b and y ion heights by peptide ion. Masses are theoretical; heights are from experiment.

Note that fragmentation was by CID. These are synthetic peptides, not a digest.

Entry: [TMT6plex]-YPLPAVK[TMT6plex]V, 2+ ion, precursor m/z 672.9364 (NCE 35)
371.755 3 y5++
393.234 49 b1
475.344 9 y2
476.823 2 y7++
490.286 3 b2
574.413 6 y3
603.370 19 b3
614.397 24 b7++
645.450 2 y4
742.502 38 y5
771.460 3 b5
855.586 3 y6
870.529 4 b6
952.639 100 y7

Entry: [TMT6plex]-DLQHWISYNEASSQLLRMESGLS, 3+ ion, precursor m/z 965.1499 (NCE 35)
345.197 11 b1
362.203 7 b4++
363.187 2 y4
446.731 4 y8++
455.243 16 b5++
458.281 4 b2
492.230 2 y5
511.785 13 b6++
555.301 7 b7++
586.340 13 b3
623.271 4 y6
636.832 2 b8++
654.335 4 y12++
693.854 9 b9++
723.399 20 b4
758.375 100 b10++
779.372 27 y7
793.894 31 b11++
811.396 7 y15++
837.410 16 b12++
880.926 27 b13++
892.456 64 y8
892.928 27 y16++
909.478 18 b5
936.444 60 y17++
944.955 33 b14++
992.986 4 y18++
1001.497 42 b15++
1005.540 11 y9
1022.562 13 b6
1058.039 67 b16++
1086.026 2 y19++
1109.594 4 b7
1133.598 7 y10
1136.090 71 b17++
1154.555 4 y20++
1201.610 29 b18++
1220.630 7 y11
1266.131 56 b19++
1272.657 4 b8
1275.126 4 y22++
1307.662 13 y12
1309.647 11 b20++
1338.158 22 b21++
1378.699 7 y13
1394.700 2 b22++
1507.742 2 y14
1621.785 4 y15
1871.880 4 y17

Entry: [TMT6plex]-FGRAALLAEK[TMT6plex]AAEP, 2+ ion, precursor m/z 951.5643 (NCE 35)
590.361 1 b3
744.445 5 y5
758.474 10 b10++
793.993 15 b11++
829.511 30 b12++
845.519 1 b6
873.488 4 y6
894.033 100 b13++
958.604 1 b7
1029.641 1 b8
1057.609 1 y8
1158.683 6 b9

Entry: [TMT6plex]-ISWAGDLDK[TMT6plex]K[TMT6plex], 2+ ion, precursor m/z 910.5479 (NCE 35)
343.254 9 b1
376.276 5 y1
430.286 9 b2
567.350 1 y6++
602.869 2 y7++
616.366 11 b3
687.403 16 b4
695.908 4 y8++
722.914 7 b9++
733.534 100 y2
739.424 13 y9++
744.424 3 b5
848.561 7 y3
859.451 49 b6
961.645 42 y4
972.535 6 b7
1076.672 3 y5
1087.562 75 b8
1133.693 18 y6
1204.730 14 y7
1390.809 7 y8
1444.820 4 b9
1477.842 19 y9

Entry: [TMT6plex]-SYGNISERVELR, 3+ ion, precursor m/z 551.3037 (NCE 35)
175.119 2 y1
288.203 20 y2
336.711 4 y5++
417.246 1 y3
480.266 1 b2
516.314 3 y4
537.287 3 b3
568.799 5 b8++
618.333 3 b9++
651.330 7 b4
668.354 11 y11++
682.854 100 b10++
739.396 9 b11++
764.414 3 b5
980.489 2 b7

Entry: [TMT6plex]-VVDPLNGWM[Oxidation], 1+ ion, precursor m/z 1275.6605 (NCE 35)
428.307 6 b2
523.197 2 y4
543.334 100 b3
640.387 2 b4
733.334 24 y6
753.471 11 b5
848.361 4 y7
867.514 22 b6
924.535 17 b7
947.429 2 y8
1110.615 62 b8

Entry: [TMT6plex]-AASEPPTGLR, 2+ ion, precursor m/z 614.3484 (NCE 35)
175.119 1 y1
301.207 9 b1
320.692 2 y6++
345.224 1 y3
372.244 7 b2
428.730 2 y8++
446.272 2 y4
459.276 10 b3
464.248 1 y9++
543.325 4 y5
588.319 95 b4
640.378 100 y6
685.372 3 b5
769.420 2 y7
856.452 8 y8
883.472 4 b7
927.489 10 y9
940.494 4 b8
1053.578 8 b9

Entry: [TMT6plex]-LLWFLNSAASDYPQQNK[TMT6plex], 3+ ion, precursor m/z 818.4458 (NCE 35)
343.254 5 b1
373.722 1 y4++
376.276 24 y1
422.248 70 y5++
456.338 9 b2
490.319 29 y2
503.780 23 y6++
561.293 7 y7++
604.809 12 y8++
618.377 21 y3
640.328 16 y9++
642.418 16 b3
675.846 7 y10++
719.362 3 y11++
746.436 12 y4
776.384 26 y12++
789.486 22 b4
832.926 1 y13++
843.489 100 y5
902.570 13 b5
906.460 1 y14++
999.500 1 y15++
1006.552 21 y6
1016.613 8 b6
1056.042 3 y16++
1103.645 9 b7
1121.579 8 y7
1174.682 9 b8
1208.611 7 y8
1245.719 14 b9
1279.648 6 y9
1332.751 5 b10
1350.685 1 y10
1447.778 15 b11
1610.842 24 b12